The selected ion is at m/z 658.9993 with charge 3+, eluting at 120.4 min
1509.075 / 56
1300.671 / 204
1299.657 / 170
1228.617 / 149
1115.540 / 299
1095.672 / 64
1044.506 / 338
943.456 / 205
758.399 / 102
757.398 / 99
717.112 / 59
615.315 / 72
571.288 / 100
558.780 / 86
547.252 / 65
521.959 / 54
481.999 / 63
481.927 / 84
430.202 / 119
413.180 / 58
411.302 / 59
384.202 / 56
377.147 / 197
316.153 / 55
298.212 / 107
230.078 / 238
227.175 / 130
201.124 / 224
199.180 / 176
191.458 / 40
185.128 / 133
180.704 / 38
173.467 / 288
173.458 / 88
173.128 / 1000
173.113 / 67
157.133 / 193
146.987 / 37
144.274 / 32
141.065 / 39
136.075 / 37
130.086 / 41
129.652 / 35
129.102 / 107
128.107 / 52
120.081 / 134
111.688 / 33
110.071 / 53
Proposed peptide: TVDNFVALATGEK[Carboxymethyl]GFGYK, 75%
Annotated peaks: 571.288 is y5, 757.398 is y6, 943.456 is y8, 1044.506 is y9, 1115.540 is y10, 1228.617 is y11, 1299.657 is y12, 201.124 is b2, 316.153 is b3, 129.102 is y1-H2O, 130.086 is y1-NH3, 173.128 is a2, 157.133 is internal AL-CO, 185.128 is internal AL, 230.078 is internal DN, 377.147 is internal DNF, 120.081 is immonium F, 136.075 is immonium Y, 1300.671 is y12 isotope

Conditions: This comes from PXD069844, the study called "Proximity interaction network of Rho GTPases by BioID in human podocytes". Taxonomy: Homo sapiens. The sample: material: immortalized podocytes, streptavidin pulldown. The peptides result from digestion with trypsin. Acquisition was done on Orbitrap Fusion.